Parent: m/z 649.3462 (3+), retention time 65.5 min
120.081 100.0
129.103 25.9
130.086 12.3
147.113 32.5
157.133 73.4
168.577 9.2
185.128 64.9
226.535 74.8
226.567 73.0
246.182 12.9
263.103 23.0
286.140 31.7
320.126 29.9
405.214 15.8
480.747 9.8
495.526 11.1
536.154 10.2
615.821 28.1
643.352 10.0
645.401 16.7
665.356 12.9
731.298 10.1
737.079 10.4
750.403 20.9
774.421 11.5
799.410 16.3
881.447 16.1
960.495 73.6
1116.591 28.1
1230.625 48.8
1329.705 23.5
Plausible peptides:
- IAFDGLVNGVGEEGKDVVK, confident
Theoretical neutral mass: 1945.0157 Da | Cleavages seen: 10 of 18 | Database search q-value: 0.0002 | Observed mass: 1945.017 Da | Order not fixed by the main ion series: I1-A2, F3-D4, G5-L6, G9-V10, G11-E12, G14-V17
Fragment ions:
120.08: imm F
960.50: y9
157.13: a2
185.13: b2
1230.63: y12
147.11: y1
286.14: internal-DGL
320.13: internal-FDG
1116.59: y11
615.82: y12(2+)
129.10: y1-H2O
1329.71: y13
263.10: internal-FD
750.40: y15(2+)
645.40: y6
799.41: y16-NH3(2+)
881.45: y17(2+)
246.18: y2
665.36: y13(2+)
130.09: y1-NH3
774.42: y7
643.35: precursor-H2O(3+)
480.75: y9(2+)

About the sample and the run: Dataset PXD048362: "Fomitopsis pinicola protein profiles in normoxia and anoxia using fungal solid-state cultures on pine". The sample was taken from Fomitopsis pinicola. Protease for the digest: trypsin. The instrument was Orbitrap Exploris 480.